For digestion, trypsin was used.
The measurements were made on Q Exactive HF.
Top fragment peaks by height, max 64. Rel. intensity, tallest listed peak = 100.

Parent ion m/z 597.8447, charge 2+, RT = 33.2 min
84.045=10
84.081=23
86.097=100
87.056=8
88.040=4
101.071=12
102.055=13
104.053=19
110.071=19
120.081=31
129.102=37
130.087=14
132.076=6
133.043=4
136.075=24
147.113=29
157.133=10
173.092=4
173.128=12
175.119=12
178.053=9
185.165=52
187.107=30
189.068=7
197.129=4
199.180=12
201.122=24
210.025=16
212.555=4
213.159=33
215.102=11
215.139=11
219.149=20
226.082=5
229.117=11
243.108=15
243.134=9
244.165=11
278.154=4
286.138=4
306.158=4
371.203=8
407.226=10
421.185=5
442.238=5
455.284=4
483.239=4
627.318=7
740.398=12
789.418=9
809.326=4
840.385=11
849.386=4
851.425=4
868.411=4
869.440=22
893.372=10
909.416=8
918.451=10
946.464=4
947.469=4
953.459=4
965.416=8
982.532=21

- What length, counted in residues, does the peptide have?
  11 residues long.

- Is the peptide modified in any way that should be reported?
  No, there is none to report.

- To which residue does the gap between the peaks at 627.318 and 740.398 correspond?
  The gap amounts to 113.080; the matching residue is leucine or isoleucine (L/I) at residue mass 113.084.

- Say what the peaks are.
  84.05,E-18 immonium
84.08,K-17 immonium
86.10,L/I immonium
87.06,N immonium
102.06,E immonium
110.07,H immonium
129.10,y1-18
130.09,y1-17
147.11,y1
185.17,a2
213.16,b2
371.20,y3
442.24,y4
455.28,b4
627.32,y6
740.40,y7
851.43,y8-18
869.44,y8
982.53,y9

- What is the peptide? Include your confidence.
  - VIIELNAAHSK [0.99]

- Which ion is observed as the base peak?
  m/z 86.097 is due to L/I immonium, that is, the immonium ion of leucine or isoleucine.

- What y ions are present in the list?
  y1, y3, y4, y6, y7, y8 and y9.

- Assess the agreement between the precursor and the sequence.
  Since the calculated m/z is 597.8457, the error works out to -1.7 ppm.